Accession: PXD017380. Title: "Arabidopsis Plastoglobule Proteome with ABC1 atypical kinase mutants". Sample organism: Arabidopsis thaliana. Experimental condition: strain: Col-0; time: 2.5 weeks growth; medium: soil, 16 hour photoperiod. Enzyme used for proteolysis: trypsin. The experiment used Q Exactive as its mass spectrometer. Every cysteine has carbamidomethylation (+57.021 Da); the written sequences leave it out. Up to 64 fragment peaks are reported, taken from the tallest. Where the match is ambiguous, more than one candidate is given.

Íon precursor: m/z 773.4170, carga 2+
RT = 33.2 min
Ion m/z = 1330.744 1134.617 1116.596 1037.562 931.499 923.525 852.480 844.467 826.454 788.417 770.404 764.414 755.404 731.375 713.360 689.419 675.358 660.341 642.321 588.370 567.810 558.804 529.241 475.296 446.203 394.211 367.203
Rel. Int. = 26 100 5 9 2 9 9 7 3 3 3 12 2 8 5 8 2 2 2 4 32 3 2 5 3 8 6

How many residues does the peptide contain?
Number of residues: 15.

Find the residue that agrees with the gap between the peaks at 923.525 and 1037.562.
The separation is 114.037, consistent with asparagine (N) at residue mass 114.043.

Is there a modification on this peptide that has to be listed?
No modification to report.

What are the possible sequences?
QSPVPNAYTLAISGK (confidence 0.99)

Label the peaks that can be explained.
394.211 [b4-H2O], 446.203 [internal PNAY], 475.296 [y5], 558.804 [y11-H2O^2+], 567.810 [y11^2+], 588.370 [y6], 642.321 [internal PVPNAY], 689.419 [y7], 764.414 [p-H2O^2+], 852.480 [y8], 923.525 [y9], 1037.562 [y10], 1116.596 [y11-H2O], 1134.617 [y11], 1330.744 [y13]

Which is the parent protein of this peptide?
Plastoglobule-localized metallopeptidase 48, chloroplastic (PGM48, Q9LSC4), residues 152 to 166; number of other genes with the same peptide: 2.

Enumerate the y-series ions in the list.
y5, y6, y7, y8, y9, y10, y11 and y13.